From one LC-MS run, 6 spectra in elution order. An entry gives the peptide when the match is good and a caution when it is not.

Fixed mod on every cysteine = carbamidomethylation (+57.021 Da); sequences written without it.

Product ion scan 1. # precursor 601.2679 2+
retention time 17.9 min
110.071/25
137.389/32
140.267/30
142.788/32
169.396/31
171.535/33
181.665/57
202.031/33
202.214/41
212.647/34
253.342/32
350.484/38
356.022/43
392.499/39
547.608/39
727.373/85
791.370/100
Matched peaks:
  791.370 y7
  727.373 y7-CH4SO
  110.071 Imm-H
Likeliest peptide: GSEHPVDGM[+15.9949]TR
Confidence in the match: 60%
Not ruled out: none found

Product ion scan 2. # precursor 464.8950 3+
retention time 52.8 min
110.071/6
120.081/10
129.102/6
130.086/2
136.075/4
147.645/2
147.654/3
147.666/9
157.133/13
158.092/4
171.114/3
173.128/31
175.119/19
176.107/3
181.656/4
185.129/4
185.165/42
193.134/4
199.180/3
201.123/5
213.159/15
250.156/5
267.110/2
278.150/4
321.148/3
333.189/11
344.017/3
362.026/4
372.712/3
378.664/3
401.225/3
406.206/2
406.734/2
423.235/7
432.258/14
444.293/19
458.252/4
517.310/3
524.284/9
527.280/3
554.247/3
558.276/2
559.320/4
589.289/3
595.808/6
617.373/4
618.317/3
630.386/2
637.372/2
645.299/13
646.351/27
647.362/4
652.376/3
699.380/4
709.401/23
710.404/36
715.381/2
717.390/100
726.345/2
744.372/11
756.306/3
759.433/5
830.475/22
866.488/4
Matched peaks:
  175.119 y1 +R
  423.235 y3 +TF
  524.284 y4 +T
  637.372 y5 +I
  527.280 y8^2 +RME
  595.808 y9^2 +H
  756.306 b6
  378.664 b6^2
  158.092 y1-NH3
  406.206 y3-NH3
  110.071 Imm-H
  120.081 Imm-F
Likeliest peptide: SDHRMEITTFR
Confidence in the match: 90%
Not ruled out: none found
Cleavages seen: 6 of 10
Likely interfering peptide: VLASDGLVR/2 at m/z 465.27, with b2 213.159, y4 444.293, y5 559.320, y6 646.351, y7 717.390, y8 830.475

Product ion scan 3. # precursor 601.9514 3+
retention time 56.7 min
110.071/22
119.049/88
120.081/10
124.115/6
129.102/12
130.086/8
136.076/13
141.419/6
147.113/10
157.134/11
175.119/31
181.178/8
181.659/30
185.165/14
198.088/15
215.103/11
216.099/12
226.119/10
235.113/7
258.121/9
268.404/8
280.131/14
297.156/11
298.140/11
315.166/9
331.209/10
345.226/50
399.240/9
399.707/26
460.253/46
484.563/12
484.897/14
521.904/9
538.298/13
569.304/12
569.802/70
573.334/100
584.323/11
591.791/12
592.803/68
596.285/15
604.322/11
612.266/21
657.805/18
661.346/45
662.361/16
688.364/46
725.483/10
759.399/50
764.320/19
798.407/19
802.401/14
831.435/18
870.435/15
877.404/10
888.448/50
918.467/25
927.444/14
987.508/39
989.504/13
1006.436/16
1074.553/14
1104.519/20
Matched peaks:
  175.119 y1 +R
  345.226 y3 +VA
  604.322 y5 +CV
  661.346 y6 +G
  798.407 y7 +H
  399.707 y7^2
  927.444 y8 +E
  657.805 y11^2 +CNI
  764.320 b7
  877.404 b8 +I
  1006.436 b9 +E
  596.285 precursor-NH3^3
  110.071 Imm-H
Likeliest peptide: [-17.0265]-QLGAHCNIEHGCVVAR
Confidence in the match: 99%
Not ruled out: none found
Cleavages seen: 8 of 15

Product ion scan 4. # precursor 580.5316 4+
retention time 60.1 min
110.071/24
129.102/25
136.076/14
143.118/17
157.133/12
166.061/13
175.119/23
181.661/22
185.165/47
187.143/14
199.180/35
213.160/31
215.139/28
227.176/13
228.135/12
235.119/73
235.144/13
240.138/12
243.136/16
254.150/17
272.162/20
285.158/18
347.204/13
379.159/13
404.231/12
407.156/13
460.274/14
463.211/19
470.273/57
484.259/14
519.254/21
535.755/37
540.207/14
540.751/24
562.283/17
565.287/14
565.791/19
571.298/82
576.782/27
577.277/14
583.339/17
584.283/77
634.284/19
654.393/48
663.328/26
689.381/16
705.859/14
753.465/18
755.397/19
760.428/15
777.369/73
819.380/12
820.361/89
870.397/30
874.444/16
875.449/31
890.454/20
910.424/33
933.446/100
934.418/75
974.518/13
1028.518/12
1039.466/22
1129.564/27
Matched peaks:
  175.119 y1 +R
  404.231 y3 +QT
  519.254 y4 +D
  634.284 y5 +D
  820.361 y6 +W
  933.446 y7 +L
  535.755 y8^2 +H
  584.283 y9^2 +P
  243.136 b2 +IE
  576.782 b10^2
  215.139 a2
  110.071 Imm-H
Likeliest peptide: IEKLEHEASDPHLWDDQTR
Confidence in the match: 99%
Not ruled out: none found
Cleavages seen: 9 of 18
Likely interfering peptide: GITINTVACGR/2 at m/z 581.31, with b3 272.162, y4 463.211, y5 562.283, y6 663.328, y7 777.369, y8 890.454

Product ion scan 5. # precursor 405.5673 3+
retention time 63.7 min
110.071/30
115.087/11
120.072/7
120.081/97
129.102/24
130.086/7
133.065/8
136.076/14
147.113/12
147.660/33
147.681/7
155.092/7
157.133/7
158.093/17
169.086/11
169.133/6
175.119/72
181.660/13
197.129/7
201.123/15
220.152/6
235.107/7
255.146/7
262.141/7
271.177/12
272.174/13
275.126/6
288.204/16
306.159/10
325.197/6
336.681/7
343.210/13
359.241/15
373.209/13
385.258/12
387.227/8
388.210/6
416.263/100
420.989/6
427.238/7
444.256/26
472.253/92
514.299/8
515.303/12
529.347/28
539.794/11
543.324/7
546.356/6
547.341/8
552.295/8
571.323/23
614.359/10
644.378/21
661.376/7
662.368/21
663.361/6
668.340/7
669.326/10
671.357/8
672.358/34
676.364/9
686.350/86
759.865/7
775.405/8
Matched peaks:
  175.119 y1 +R
  288.204 y2 +L
  359.241 y3 +A
  416.263 y4 +G
  529.347 y5 +L
  644.378 y6 +D
  343.210 b3 +RVS
  472.253 b4 +E
  571.323 b5 +V
  686.350 b6 +D
  158.093 y1-NH3
  271.177 y2-NH3
  120.081 b2-NH3^2
  325.197 b3-H2O
  668.340 b6-H2O
  669.326 b6-NH3
  444.256 a4
  543.324 a5
Likeliest peptide: RVSEVDLGALR
Confidence in the match: 99%
Not ruled out: none found
Cleavages seen: 8 of 10

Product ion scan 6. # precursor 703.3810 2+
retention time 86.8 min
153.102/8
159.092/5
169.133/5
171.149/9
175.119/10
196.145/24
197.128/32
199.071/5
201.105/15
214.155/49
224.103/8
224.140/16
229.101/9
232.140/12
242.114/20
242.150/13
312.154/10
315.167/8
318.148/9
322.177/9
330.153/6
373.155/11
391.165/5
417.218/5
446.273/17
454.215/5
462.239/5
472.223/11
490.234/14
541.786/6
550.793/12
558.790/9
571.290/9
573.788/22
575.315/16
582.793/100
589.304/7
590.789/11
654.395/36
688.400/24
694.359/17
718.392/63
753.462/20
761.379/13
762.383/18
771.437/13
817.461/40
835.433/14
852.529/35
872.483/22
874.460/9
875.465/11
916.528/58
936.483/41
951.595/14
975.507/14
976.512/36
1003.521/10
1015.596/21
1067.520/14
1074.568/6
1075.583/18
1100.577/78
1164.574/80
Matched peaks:
  175.119 y1 +R
  718.392 y6
  817.461 y7 +V
  916.528 y8 +V
  1015.596 y9 +V
  391.165 b4
  490.234 b5 +V
  589.304 b6 +V
  654.395 y6-CH4SO
  753.462 y7-CH4SO
  852.529 y8-CH4SO
  951.595 y9-CH4SO
  242.114 b3-H2O
  373.155 b4-H2O
  472.223 b5-H2O
  571.290 b6-H2O
  462.239 a5
  318.148 int(SMV)
  417.218 int(SMVV)
Likeliest peptide: ATSMVVVPVM[+15.9949]LSR
Confidence in the match: 90%
Not ruled out: none found
Cleavages seen: 5 of 12

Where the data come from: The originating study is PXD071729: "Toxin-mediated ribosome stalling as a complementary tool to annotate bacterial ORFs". The sample analysed here came from Mycobacterium tuberculosis H37Rv. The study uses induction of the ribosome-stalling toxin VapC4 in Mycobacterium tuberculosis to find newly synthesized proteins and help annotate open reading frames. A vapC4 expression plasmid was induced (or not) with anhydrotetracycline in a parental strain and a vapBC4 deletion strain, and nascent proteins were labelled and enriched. Digestion was done with trypsin. Measurements were performed with Orbitrap Eclipse as the instrument.